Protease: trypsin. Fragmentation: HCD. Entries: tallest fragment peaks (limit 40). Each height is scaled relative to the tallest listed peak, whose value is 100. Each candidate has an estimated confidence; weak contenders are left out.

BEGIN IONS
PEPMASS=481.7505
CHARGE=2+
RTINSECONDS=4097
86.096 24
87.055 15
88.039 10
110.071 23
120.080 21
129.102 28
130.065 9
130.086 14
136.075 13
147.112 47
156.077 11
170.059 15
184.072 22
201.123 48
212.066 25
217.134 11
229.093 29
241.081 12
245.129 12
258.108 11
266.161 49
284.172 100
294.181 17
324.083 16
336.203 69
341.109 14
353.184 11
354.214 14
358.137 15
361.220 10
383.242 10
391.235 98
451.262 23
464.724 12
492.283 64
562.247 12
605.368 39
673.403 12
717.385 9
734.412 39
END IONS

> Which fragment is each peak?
{"147.11": "y1", "294.18": "y2", "391.24": "y3", "492.28": "y4", "605.37": "y5", "734.41": "y6", "229.09": "b2", "358.14": "b3", "129.10": "y1-H2O", "130.09": "y1-NH3", "717.39": "y6-NH3", "212.07": "b2-NH3", "341.11": "b3-NH3", "87.06": "a1", "217.13": "int PF-CO", "245.13": "int PF", "86.10": "L/I immonium", "120.08": "F immonium"}

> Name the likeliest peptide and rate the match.
NNEITPFK (near certain, 99%)

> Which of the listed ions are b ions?
b2 and b3.

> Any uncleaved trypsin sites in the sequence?
Zero missed sites.

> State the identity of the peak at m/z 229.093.
The ion b2 gives the peak at m/z 229.093; it corresponds to the first 2 residues (NN), charge 1+.

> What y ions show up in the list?
y1, y2, y3, y4, y5 and y6.